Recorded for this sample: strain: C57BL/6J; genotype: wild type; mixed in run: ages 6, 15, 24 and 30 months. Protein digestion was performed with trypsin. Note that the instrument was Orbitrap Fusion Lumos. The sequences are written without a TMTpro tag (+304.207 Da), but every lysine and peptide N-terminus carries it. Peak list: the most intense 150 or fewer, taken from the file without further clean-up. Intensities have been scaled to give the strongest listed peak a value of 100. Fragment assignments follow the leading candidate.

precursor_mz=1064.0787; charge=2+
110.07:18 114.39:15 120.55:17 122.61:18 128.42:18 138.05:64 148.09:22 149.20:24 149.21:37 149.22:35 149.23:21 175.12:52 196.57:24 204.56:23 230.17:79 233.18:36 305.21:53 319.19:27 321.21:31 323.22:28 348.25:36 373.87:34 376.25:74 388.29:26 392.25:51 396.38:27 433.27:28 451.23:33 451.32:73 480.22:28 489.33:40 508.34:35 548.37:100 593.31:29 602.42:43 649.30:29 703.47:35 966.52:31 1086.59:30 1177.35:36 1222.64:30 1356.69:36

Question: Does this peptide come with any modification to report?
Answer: Yes. To be listed: oxidation on M5.

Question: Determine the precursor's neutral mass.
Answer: Take the m/z, subtract 1.00728, multiply what remains by 2, and you get 2126.143 Da.

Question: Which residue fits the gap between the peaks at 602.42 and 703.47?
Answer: Taking the difference yields 101.05, in agreement with threonine (T), residue mass 101.05.

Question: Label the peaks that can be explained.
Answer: cleaved tag 305.21, a(1) 348.25, b(1) 376.25, y(1) 451.32, b(2) 489.33, y(2) 548.37, b(3) 602.42, b(4) 703.47

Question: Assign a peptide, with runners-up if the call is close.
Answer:
1. AILTM(ox)DEQEDLPK [0.99]

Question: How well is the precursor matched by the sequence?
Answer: Computed m/z 1064.0786, giving +0.1 ppm error.

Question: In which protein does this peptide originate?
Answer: Disheveled-associated activator of morphogenesis 1 (Daam1, Q8BPM0), residues 712 to 724.